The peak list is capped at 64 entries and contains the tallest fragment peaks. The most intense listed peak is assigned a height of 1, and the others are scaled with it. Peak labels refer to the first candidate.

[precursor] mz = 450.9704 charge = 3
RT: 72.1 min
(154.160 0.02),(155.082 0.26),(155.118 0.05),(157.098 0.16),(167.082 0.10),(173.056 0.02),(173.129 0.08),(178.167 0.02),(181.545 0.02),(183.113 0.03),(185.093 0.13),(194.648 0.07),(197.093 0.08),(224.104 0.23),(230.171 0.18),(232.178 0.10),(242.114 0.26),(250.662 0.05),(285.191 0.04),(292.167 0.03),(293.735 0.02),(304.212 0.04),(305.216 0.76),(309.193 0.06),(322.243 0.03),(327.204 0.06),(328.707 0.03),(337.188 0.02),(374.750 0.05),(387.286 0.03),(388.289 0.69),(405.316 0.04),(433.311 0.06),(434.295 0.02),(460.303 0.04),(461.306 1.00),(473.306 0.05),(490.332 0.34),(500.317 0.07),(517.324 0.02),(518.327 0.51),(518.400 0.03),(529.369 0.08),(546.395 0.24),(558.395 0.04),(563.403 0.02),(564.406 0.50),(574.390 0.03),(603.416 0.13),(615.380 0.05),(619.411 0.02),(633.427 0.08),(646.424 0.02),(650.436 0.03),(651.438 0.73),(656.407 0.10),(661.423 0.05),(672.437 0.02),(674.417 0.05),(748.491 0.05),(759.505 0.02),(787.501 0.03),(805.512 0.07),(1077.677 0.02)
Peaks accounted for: 564.406: y2 | 651.438: y3 | 748.491: y4 | 374.750: y4++ | 805.512: y5 | 619.411: y6++ | 546.395: b2 | 603.416: b3 | 787.501: b5 | 433.311: y1-H2O | 434.295: y1-NH3 | 633.427: y3-H2O | 529.369: b2-NH3 | 518.400: a2 | 759.505: a5 | 224.104: internal GPS-H2O | 242.114: internal GPS | 674.417: internal K[+304.2071]GPS | 305.216: whole tag
Best match: LK[+304.2071]GPSLK[+304.2071] - 0.99
PTMs: a TMTpro tag on K2 and a TMTpro tag on K7; Chemical formula: C50[13C]14H113N11[15N]4O15; Calculated monoisotopic mass: 1349.8892 Da

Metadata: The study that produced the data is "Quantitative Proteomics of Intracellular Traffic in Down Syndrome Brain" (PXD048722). The sample originates from Mus musculus. Conditions of this sample: strain: Ts65Dn x B6C3F1 offspring; material: cerebral cortex synaptic fraction; extract: Triton-insoluble synaptic fraction. Proteins were digested with trypsin. The measurements were made on Orbitrap Fusion.